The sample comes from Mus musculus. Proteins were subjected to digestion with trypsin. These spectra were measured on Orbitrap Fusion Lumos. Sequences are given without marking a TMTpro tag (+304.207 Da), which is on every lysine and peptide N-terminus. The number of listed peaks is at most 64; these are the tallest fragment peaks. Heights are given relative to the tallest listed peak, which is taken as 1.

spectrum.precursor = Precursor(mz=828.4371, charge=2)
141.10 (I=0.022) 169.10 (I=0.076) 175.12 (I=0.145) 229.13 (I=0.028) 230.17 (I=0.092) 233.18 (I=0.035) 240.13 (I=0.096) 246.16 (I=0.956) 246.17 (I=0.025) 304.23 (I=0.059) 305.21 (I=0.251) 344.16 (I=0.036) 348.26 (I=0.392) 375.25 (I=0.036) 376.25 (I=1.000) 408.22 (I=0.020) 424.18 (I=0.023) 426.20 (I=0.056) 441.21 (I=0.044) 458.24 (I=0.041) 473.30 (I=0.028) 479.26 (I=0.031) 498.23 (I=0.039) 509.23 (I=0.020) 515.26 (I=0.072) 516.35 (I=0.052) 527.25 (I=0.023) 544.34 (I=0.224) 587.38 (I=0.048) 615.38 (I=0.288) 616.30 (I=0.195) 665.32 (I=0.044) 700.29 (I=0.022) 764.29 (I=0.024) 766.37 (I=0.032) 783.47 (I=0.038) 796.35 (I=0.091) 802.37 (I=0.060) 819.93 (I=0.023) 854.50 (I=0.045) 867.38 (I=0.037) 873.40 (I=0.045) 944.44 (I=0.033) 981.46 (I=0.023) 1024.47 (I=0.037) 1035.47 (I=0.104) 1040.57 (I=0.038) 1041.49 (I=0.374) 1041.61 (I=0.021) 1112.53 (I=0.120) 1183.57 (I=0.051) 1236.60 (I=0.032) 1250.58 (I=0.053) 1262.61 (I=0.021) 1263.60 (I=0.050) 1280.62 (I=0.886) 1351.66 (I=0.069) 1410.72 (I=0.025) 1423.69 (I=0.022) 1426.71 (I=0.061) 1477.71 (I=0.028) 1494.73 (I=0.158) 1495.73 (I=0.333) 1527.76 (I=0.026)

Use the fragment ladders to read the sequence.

The 2+ precursor at m/z 828.4371 corresponds to a neutral mass of 1654.860 Da.

y series, C-terminal end first, starting from the mass of water plus a proton (19.018):
y1 175.12: +156.10 = R
y2 246.16: +71.04 = A
y4 458.24: +212.08 = a gap, perhaps D + P
y5 515.26: +57.02 = G
y6 616.30: +101.04 = T
y? 802.37: +186.07 = a gap, perhaps W, or A + D, or E + G
y? 873.40: +71.03 = A
y? 944.44: +71.04 = A
y? 1041.49: +97.05 = P
y? 1112.53: +71.04 = A
y? 1183.57: +71.04 = A
y? 1280.62: +97.05 = P
MH+ minus the last y ion: 375.25 = A with the terminal +304.21

b ions, from the N-terminus, starting at a proton (1.007):
b1 376.25: +375.24 = A with the terminal +304.21
b2 473.30: +97.05 = P
b3 544.34: +71.04 = A
b4 615.38: +71.04 = A
b6 783.47: +168.09 = a gap, perhaps A + P
b7 854.50: +71.03 = A
b? 1040.57: +186.07 = a gap, perhaps W, or A + D, or E + G
b? 1410.72: +370.15 = a gap, not read here
Final b -> MH+ less water: 227.14 = a gap, perhaps A + R, or L/I + N, or Q + V

What the steps support is APAAPAA[186.07 Da]TG[212.08 Da]AR; they leave the rest open.

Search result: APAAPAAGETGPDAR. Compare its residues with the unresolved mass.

186.07 Da is GE, whose residues add up to 186.064.
212.08 Da is PD, whose residues add up to 212.080.
Whole peptide: calculated 1654.860 Da, measured 1654.860.

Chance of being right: 0.99
Labelled peaks: [(141.10, "int PA-CO"), (169.10, "int PA"), (175.12, "y1"), (229.13, "y2-NH3"), (240.13, "int PAA"), (246.16, "y2"), (305.21, "whole tag"), (344.16, "y3-NH3"), (348.26, "a1"), (376.25, "b1"), (408.22, "int PAAPA"), (426.20, "int PAAGE"), (441.21, "y4-NH3"), (458.24, "y4"), (473.30, "b2"), (479.26, "int PAAPAA"), (498.23, "y5-NH3"), (515.26, "y5"), (516.35, "a3"), (527.25, "int PAAGET"), (544.34, "b3"), (587.38, "a4"), (615.38, "b4"), (616.30, "y6"), (783.47, "b6"), (802.37, "y8"), (819.93, "parent-NH3(2+)"), (854.50, "b7"), (873.40, "y9"), (944.44, "y10"), (1024.47, "y11-NH3"), (1040.57, "b9"), (1041.49, "y11"), (1112.53, "y12"), (1183.57, "y13"), (1262.61, "y14-H2O"), (1263.60, "y14-NH3"), (1280.62, "y14"), (1410.72, "b13")]